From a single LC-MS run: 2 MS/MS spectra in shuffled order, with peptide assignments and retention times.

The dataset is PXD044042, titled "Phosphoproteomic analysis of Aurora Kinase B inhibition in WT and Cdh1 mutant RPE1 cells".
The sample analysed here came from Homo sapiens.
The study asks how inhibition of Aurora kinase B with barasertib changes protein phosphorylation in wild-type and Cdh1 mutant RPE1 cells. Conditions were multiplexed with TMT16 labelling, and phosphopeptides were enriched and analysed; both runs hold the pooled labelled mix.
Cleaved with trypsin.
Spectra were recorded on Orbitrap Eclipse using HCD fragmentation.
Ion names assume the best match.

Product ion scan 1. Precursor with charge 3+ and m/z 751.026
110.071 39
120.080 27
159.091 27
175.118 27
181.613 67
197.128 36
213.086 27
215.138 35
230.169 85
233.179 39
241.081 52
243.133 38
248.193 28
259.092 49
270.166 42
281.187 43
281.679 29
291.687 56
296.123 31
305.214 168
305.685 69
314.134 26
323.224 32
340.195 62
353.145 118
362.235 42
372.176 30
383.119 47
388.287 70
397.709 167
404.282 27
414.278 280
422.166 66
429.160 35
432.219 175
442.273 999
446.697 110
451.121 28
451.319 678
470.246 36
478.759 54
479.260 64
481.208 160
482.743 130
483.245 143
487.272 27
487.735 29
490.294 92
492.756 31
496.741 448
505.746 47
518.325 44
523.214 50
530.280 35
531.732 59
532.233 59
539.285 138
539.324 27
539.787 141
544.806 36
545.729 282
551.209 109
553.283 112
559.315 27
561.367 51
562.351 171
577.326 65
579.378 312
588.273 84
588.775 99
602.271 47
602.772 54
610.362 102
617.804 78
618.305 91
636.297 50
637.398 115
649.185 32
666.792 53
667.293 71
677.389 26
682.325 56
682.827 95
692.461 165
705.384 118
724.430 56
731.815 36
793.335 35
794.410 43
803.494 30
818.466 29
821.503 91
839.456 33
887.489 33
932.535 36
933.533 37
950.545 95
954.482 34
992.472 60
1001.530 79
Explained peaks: 451.319 y1+, 579.378 y2+, 692.461 y3+, 821.503 y4+, 950.545 y5+, 442.273 b1+, 539.324 b2+, 270.166 b2++, 610.362 b3+, 305.685 b3++, 446.697 b5++, 561.367 y2-H2O+, 562.351 y2-NH3+, 281.679 y2-NH3++, 803.494 y4-H2O+, 932.535 y5-H2O+, 340.195 b4-H3PO4++, 794.410 b5-H3PO4+, 397.709 b5-H3PO4++, 481.208 b6-H3PO4++, 545.729 b7-H3PO4++, 602.271 b8-H3PO4++, 666.792 b9-H3PO4++, 414.278 a1+, 215.138 int EI-CO, 241.081 int EE-H2O, 243.133 int EI, 259.092 int EE, 372.176 int EIE, 451.121 int PAS[Phospho]D, 110.071 imm H, 305.214 whole tag, 602.772 b8-H3PO4++ iso1, 667.293 b9-H3PO4++ iso1, 933.533 y5-H2O+ iso1
Best match: [TMTpro]-HPAS[Phospho]DS[Phospho]EIEELQK[TMTpro] [secure, 99%]
RT (min): 43.6

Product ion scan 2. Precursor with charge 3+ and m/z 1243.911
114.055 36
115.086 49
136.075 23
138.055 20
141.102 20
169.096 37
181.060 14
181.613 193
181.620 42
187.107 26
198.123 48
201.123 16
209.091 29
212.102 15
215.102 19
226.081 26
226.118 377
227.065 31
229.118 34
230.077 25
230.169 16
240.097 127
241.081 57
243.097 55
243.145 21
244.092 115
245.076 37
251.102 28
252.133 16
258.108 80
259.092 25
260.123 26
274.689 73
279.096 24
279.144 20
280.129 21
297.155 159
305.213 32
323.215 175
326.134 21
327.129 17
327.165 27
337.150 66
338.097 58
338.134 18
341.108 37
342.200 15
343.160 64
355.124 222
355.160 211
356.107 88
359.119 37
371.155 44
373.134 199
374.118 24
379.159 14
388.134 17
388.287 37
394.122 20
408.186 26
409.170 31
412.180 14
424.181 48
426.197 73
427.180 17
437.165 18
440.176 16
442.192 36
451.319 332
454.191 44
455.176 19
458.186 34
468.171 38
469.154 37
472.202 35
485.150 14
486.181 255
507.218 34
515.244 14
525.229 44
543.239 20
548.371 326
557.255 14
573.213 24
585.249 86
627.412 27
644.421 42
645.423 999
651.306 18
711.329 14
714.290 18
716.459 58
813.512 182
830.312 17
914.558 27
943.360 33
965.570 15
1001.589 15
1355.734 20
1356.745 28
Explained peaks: 451.319 y1+, 548.371 y2+, 274.689 y2++, 645.423 y3+, 323.215 y3++, 716.459 y4+, 813.512 y5+, 914.558 y6+, 1001.589 y7+, 1355.734 y10+, 114.055 b1+, 243.097 b2+, 371.155 b3+, 486.181 b4+, 585.249 b5+, 714.290 b6+, 943.360 b8+, 627.412 y3-H2O+, 468.171 b4-H2O+, 469.154 b4-NH3+, 215.102 a2+, 343.160 a3+, 458.186 a4+, 557.255 a5+, 141.102 int AP-CO, 169.096 int AP, 198.123 int PQ-CO, 201.123 int VE-CO, 226.118 int PQ, 227.065 int DE-H2O, 229.118 int VE, 230.077 int ND, 240.097 int EQ-H2O, 241.081 int EE-H2O, 244.092 int QD, 245.076 int DE, 251.102 int DY-CO, 258.108 int EQ, 259.092 int EE, 279.096 int DY, 297.155 int PQA, 337.150 int EPQ-H2O, 341.108 int END-H2O, 342.200 int DLL, 355.124 int EQD-H2O, 355.160 int EPQ, 356.107 int DEE-H2O, 359.119 int END, 373.134 int EQD, 374.118 int DEE, 388.134 int EEE, 394.122 int DYD, 426.197 int EPQA, 442.192 int PQES, 472.202 int EQDV, 543.239 int PQEST, 651.306 int PQAPQE, 136.075 imm Y, 305.213 whole tag, 1356.745 y10+ iso1
Best match: [Acetyl]-AEQDVENDLLDYDEEEEPQAPQESTPAPPK[TMTpro] [secure, 99%]
RT (min): 79.5